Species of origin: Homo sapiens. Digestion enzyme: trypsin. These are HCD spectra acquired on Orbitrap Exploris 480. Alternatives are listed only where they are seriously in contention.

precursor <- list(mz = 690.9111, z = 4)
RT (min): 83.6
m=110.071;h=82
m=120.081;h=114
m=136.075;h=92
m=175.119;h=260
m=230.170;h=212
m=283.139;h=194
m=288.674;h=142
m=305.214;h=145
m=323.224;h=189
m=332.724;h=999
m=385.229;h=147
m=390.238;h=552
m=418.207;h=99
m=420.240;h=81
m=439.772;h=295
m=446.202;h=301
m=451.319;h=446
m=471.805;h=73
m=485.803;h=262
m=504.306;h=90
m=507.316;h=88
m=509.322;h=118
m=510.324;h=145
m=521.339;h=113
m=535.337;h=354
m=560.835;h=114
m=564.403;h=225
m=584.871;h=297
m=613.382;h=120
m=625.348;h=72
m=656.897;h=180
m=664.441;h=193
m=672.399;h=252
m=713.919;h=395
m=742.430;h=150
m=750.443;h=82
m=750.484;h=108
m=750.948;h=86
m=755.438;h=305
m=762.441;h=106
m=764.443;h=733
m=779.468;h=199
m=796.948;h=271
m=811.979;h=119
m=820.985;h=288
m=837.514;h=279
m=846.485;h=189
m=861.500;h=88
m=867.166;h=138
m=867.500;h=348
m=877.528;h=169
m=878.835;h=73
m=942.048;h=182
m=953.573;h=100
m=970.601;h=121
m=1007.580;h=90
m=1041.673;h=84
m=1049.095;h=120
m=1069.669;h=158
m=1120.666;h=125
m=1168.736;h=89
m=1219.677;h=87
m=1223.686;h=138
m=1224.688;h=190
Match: (tmtpro)-DRLPLAVVGSNTIIEVN(deam)GK(tmtpro)R
Confidence in the match: 0.99
Modifications: a TMTpro tag on the N-terminus, deamidation on N17 and a TMTpro tag on K19
Molecular formula: C109[13C]14H212N30[15N]4O36
Share of listed intensity explained: 65%
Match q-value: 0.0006
Species: Homo sapiens
Order taken from the database: L3-A6, G18-K19
Marked peaks: 175.119 y1, 288.674 b2^2, 305.214 whole tag, 332.724 y3^2, 385.229 b4-NH3^2, 390.238 y4^2, 420.240 b1, 439.772 y5^2, 485.803 b6^2, 535.337 b7^2, 560.835 y7^2, 584.871 b8^2, 613.382 b9^2, 656.897 b10^2, 664.441 y3, 672.399 b3-NH3, 713.919 b11^2, 755.438 b12-H2O^2, 762.441 y4-NH3, 764.443 b12^2, 779.468 y4, 796.948 y12^2, 811.979 b13-H2O^2, 820.985 b13^2, 846.485 y13^2, 877.528 b14^2, 942.048 b15^2, 953.573 b6-NH3, 970.601 b6, 1007.580 y6, 1041.673 a7, 1049.095 b17^2, 1069.669 b7, 1120.666 y7, 1168.736 b8